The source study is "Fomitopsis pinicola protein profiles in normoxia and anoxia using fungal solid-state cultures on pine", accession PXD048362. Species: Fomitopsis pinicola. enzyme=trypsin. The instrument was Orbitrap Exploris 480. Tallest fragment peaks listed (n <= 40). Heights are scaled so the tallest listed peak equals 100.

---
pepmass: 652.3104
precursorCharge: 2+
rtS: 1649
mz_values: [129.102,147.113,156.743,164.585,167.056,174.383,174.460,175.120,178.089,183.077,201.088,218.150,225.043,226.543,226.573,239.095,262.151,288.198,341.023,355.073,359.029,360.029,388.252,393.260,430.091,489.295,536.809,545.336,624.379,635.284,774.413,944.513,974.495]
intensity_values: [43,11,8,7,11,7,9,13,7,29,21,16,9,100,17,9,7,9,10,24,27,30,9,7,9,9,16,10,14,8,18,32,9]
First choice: [Acetyl]-SAENNDAATGIAK
ID confidence: secure, 99%
Modifications: acetylation on the N-terminus; Monoisotopic mass: 1302.6052 Da; Bonds covered: 6 of 12; Protein: glutamate-5-semialdehyde dehydrogenase (FOMPIDRAFT_135963, S8ECU8)
Assignments: 147.113 is y1, 218.150 is y2, 388.252 is y4, 489.295 is y5, 974.495 is y10, 201.088 is b2, 129.102 is y1-18, 183.077 is b2-18